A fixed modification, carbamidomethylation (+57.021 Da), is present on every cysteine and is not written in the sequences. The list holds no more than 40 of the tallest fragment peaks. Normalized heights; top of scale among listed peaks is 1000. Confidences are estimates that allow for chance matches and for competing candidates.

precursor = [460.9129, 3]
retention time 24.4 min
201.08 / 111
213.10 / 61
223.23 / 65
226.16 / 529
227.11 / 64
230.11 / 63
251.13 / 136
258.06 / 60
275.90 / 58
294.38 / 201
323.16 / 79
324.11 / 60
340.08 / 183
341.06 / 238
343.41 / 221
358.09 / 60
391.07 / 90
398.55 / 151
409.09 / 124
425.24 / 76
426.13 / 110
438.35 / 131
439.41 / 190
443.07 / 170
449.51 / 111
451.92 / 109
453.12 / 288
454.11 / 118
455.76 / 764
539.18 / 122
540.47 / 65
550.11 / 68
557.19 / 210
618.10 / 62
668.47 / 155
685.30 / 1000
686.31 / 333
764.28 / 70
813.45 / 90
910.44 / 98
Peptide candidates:
- QNDIPQPIRGDK (99%)
Modified residues: none; Formula: C58H97N19O20; Calculated monoisotopic mass: 1379.7157 Da; Error: +0.8 ppm; Cleavages seen: 4 of 11; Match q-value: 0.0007; From protein: Oxalate decarboxylase OxdC (oxdC, O34714); Location: 4-15; Taxon: Bacillus subtilis; Order not shown by the fragments: Q1-D3, P7-K12
What each peak is: 685.30 is y6 | 343.41 is y6(2+) | 813.45 is y7 | 910.44 is y8 | 455.76 is y8(2+) | 358.09 is b3 | 226.16 is b2-NH3 | 341.06 is b3-NH3 | 453.12 is b4-H2O | 550.11 is b5-H2O | 454.11 is b4-H2O isotope | 686.31 is y6 isotope

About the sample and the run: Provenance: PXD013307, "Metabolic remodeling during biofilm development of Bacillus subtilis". Species of origin: Bacillus subtilis subsp. subtilis NCIB 3610 = ATCC 6051 = DSM 10. Recorded for this sample: strain: NCIB 3610; material: pellicle biofilm cells; time: 28 h. Enzymatic digestion was performed using trypsin. The peptide ions were fragmented by HCD. Fragment m/z values are accurate only to about 0.5.